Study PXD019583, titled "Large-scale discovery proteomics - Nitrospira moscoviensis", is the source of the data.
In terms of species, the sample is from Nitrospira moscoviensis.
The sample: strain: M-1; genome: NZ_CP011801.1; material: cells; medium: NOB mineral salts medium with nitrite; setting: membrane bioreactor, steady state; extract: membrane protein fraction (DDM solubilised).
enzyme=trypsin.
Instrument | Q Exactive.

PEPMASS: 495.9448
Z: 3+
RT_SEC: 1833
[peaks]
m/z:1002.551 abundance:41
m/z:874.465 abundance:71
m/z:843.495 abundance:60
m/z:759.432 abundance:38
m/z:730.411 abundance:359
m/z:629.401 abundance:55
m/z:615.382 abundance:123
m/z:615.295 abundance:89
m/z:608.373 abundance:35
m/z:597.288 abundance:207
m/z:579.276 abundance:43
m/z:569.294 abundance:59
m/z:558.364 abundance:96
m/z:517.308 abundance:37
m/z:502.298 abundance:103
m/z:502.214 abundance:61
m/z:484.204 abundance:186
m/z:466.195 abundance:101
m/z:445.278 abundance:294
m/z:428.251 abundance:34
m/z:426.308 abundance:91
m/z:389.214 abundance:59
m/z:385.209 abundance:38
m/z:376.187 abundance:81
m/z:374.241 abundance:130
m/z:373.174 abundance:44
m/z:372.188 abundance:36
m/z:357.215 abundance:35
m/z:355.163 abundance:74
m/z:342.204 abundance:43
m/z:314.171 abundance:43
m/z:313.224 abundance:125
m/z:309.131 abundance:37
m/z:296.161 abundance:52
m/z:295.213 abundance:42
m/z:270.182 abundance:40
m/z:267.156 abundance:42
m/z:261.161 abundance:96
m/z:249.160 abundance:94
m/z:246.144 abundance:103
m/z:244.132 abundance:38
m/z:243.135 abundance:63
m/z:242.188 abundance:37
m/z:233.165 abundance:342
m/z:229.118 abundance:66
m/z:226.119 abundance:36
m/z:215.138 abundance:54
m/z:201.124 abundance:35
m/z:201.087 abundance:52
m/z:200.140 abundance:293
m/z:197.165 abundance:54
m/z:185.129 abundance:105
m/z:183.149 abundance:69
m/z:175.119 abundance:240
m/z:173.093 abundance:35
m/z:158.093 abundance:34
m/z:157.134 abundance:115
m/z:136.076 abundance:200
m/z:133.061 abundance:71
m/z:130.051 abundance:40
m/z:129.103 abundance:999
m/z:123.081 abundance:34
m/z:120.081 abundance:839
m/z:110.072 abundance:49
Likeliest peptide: EDKEILEALAKLN
Certainty: 99%
PTMs: none; Formula: C65H112N16O23; Precursor mass error: +2.7 ppm; Share of listed intensity explained: 26%; Backbone bonds with an ion: 9 of 12; Source protein: Peroxiredoxin (bcp2, A0A0K2GIB3); Residues: 144-156; Neutral mass: 1484.813 Da; Residues whose order the peaks leave open: E1-K3, L6-E7
Peaks accounted for: 133.061 -> y1+, 229.118 -> y2-NH3+, 246.144 -> y2+, 296.161 -> LEA-H2O internal, 313.224 -> LAK internal, 314.171 -> LEA internal, 355.163 -> b3-H2O+, 357.215 -> y3-NH3+, 373.174 -> b3+, 374.241 -> y3+, 385.209 -> EALA internal, 426.308 -> LAKL internal, 428.251 -> y4-NH3+, 445.278 -> y4+, 484.204 -> b4-H2O+, 502.214 -> b4+, 558.364 -> y5+, 597.288 -> b5-H2O+, 615.295 -> b5+, 629.401 -> y6+
Likely interfering peptide: FLDLLVDR, 2+, precursor 495.79. Ions: 175.119 -> y1+, 261.161 -> b2+, 376.187 -> b3+, 389.214 -> y3+, 502.298 -> y4+, 615.382 -> y5+, 730.411 -> y6+, 843.495 -> y7+